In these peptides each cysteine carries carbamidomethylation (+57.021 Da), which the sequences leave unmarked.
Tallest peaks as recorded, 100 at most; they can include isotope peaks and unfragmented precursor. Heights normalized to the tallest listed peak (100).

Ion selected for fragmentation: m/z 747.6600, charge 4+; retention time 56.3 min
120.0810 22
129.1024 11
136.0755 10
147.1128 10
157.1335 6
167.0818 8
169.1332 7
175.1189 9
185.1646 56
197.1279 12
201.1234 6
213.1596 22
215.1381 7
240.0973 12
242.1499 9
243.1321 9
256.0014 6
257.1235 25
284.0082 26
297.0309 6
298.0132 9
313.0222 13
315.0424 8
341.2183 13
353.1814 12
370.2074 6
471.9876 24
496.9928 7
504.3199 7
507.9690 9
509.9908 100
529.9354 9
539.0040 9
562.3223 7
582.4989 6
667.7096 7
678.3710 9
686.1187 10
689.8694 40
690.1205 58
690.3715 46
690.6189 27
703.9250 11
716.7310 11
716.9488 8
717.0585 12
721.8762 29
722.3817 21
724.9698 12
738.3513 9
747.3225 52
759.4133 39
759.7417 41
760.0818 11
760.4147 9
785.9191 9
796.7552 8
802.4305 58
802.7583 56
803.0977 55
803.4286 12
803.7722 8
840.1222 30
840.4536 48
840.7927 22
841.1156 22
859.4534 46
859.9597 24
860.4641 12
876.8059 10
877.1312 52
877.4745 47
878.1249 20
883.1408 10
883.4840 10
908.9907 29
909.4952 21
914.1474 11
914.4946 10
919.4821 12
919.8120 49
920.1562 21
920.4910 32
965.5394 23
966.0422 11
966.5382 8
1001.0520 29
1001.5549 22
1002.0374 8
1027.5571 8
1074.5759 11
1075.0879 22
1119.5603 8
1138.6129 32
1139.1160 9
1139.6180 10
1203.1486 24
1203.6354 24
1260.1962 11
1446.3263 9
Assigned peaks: 175.1189 y1, 678.3710 y12 2+, 721.8762 y13 2+, 785.9191 y14 2+, 859.4534 y15 2+, 908.9907 y16 2+, 965.5394 y17 2+, 1001.0520 y18 2+, 667.7096 y18 3+, 1074.5759 y19 2+, 716.7310 y19 3+, 1138.6129 y21 2+, 759.4133 y21 3+, 1203.1486 y22 2+, 802.4305 y22 3+, 840.1222 y23 3+, 213.1596 b2, 341.2183 b3, 185.1646 a2, 242.1499 int AVA, 370.2074 int IQQ, 120.0810 imm(F), 136.0755 imm(Y), 722.3817 y13 2+ iso1, 759.7417 y21 3+ iso1, 760.0818 y21 3+ iso2, 760.4147 y21 3+ iso3, 802.7583 y22 3+ iso1, 803.0977 y22 3+ iso2, 803.4286 y22 3+ iso3, 840.4536 y23 3+ iso1, 840.7927 y23 3+ iso2, 859.9597 y15 2+ iso1, 860.4641 y15 2+ iso2, 909.4952 y16 2+ iso1, 966.0422 y17 2+ iso1, 966.5382 y17 2+ iso2, 1001.5549 y18 2+ iso1, 1139.1160 y21 2+ iso1, 1139.6180 y21 2+ iso2
Best candidate: VIQQLEGAFALVFKSVHYPGEAVATRR picked at isotope +1
Estimated confidence: leaning
Could also be: VIQQ[Deamidated]LEGAFALVFKSVHYPGEAVATRR (doubtful)
The 1 Da shift has two readings: isotope or deamidation.
Source protein: Glutamine--fructose-6-phosphate aminotransferase [isomerizing] 2 (GFPT2, O94808); Residues: 174-200; Organism: Homo sapiens; Measured neutral mass: 2986.611 Da (M+1 peak)

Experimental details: Taxonomy: Homo sapiens. Cleavage enzyme: trypsin. Peptides were fragmented with HCD.